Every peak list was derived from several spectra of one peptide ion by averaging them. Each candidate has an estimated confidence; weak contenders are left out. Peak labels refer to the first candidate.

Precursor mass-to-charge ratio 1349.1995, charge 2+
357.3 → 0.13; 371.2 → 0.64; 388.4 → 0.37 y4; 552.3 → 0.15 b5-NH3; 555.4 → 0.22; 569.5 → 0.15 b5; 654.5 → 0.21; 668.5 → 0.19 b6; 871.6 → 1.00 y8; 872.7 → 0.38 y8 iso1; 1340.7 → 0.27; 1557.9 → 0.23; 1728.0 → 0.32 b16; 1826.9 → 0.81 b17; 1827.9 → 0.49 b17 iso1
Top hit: DLLVQVATHGENTGYEVPC(cam)LIVAAK [60%]; or something else [40%]

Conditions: The specimen is from Zea mays. Ions fragmented via HCD. The fragment scans are low resolution (about ±0.5 m/z).